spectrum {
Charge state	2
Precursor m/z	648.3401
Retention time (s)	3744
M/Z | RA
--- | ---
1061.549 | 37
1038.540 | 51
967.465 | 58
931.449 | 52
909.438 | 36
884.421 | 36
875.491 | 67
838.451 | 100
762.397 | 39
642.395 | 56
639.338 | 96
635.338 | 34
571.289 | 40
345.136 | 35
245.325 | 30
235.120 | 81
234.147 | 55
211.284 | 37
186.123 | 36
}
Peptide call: HPWIAGDTALSK (good)
Modified residues: none; Theoretical neutral mass: 1294.6670 Da; Mass error: -1.0 ppm; Matched intensity: 48%; Cleavages seen: 4 of 11; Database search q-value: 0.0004; Source protein: Calcium/calmodulin-dependent protein kinase type 1D (Camk1d, Q8BW96); Location: 276-287; Residues the ladder does not order: H1-P2, A5-L10, S11-K12
Explained peaks: 234.147 = y2, 235.120 = b2, 571.289 = y11-NH3^2, 639.338 = precursor-H2O^2, 762.397 = y8, 875.491 = y9, 931.449 = b9-H2O, 1061.549 = y10

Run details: Sample: Mus musculus. The peptides come from proteins digested with trypsin. Spectra from Orbitrap Exploris 480, fragmentation method HCD.